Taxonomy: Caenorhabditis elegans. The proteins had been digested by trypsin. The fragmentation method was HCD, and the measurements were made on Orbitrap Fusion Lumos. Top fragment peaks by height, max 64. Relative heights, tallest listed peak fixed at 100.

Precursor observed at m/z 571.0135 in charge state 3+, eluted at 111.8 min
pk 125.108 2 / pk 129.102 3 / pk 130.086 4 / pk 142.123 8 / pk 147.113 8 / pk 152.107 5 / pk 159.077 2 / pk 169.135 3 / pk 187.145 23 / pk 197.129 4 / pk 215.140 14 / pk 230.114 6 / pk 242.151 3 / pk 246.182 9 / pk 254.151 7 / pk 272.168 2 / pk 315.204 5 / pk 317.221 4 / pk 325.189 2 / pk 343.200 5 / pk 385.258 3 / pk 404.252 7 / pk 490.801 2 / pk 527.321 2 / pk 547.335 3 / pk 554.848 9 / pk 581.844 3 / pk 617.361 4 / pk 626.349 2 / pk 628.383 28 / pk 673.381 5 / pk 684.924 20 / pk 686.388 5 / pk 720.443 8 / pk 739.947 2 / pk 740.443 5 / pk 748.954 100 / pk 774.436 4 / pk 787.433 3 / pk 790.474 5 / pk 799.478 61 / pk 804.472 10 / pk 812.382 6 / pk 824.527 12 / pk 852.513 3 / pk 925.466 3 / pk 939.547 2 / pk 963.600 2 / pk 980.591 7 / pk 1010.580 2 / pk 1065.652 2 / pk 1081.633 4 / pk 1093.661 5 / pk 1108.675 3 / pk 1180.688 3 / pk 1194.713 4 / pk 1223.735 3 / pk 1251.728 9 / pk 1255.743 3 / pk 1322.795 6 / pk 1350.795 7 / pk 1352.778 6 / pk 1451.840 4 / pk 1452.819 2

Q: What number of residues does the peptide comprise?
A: 16 residues in total.

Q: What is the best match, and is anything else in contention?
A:
* LTGALFQRPPLISAVK, very strong

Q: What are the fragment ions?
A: y1 = 147.113, y2 = 246.182, y3 = 317.221, y4 = 404.252, y8 = 824.527, y10²⁺ = 554.848, y11²⁺ = 628.383, y12²⁺ = 684.924, y13²⁺ = 720.443, y14²⁺ = 748.954, y15²⁺ = 799.478, b2 = 215.140, b4 = 343.200, b11 = 1194.713, y1-H2O = 129.102, y1-NH3 = 130.086, y9-NH3 = 963.600, y14-H2O²⁺ = 739.947, y14-NH3²⁺ = 740.443, y15-H2O²⁺ = 790.474, b2-H2O = 197.129, b3-H2O = 254.151, b4-H2O = 325.189, a2 = 187.145, a4 = 315.204, TG internal = 159.077, TGA internal = 230.114, GAL internal = 242.151